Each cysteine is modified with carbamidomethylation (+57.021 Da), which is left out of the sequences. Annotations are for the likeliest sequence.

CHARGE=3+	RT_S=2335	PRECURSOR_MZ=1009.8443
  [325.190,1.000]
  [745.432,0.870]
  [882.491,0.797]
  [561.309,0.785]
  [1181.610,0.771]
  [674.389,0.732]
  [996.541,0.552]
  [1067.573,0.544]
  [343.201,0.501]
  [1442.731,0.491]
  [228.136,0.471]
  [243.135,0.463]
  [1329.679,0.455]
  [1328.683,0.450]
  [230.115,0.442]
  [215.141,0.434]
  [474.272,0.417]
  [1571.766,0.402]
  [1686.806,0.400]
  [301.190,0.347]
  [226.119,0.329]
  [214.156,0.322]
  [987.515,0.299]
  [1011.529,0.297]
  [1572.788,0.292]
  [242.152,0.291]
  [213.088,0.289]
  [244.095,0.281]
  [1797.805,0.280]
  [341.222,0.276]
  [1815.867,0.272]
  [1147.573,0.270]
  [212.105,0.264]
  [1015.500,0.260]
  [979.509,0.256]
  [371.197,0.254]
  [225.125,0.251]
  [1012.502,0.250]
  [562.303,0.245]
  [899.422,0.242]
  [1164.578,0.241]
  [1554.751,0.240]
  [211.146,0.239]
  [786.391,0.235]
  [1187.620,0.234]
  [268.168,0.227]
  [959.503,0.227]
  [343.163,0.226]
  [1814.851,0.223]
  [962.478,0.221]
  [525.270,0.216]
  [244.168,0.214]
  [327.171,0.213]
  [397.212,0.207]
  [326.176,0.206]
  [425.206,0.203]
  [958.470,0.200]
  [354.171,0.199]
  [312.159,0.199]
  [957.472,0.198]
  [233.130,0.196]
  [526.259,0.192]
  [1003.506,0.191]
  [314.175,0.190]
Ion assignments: {"212.11": "internal TQ-H2O", "214.16": "internal QL-CO", "215.14": "b2", "225.13": "internal LE-H2O", "228.14": "internal VQ", "230.12": "internal TQ", "242.15": "internal QL", "243.14": "internal LE", "244.10": "internal QD", "314.18": "internal LEA", "325.19": "b3-H2O", "326.18": "b3-NH3", "343.16": "internal DVQ", "343.20": "b3", "371.20": "internal QLE", "474.27": "y4", "561.31": "y5", "674.39": "y6", "745.43": "y7", "786.39": "y14^2", "882.49": "y8", "899.42": "y16-NH3^2", "957.47": "y17^2", "979.51": "y9-NH3", "996.54": "y9", "1067.57": "y10", "1164.58": "y11-NH3", "1181.61": "y11", "1328.68": "y12", "1329.68": "y12+i", "1442.73": "y13", "1554.75": "y14-NH3", "1571.77": "y14", "1686.81": "y15", "1814.85": "y16", "1815.87": "y16+i"}
Candidates:
1. LTQLEAELTDVQDENFNANHALSGLER (prob. 99%)
Molecular formula: C128H203N37O48; Precursor error: +17.5 ppm; Explained intensity: 69%; Backbone bonds with an ion: 16 of 26; Observed mass: 3026.511 Da; Order taken from the database: L1-T2, L4-D10, G24-R27

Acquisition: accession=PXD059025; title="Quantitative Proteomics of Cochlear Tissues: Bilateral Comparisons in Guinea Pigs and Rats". Organisms in this study: Rattus norvegicus and Cavia porcellus. Cleavage enzyme: trypsin. Acquisition: HCD on Q Exactive.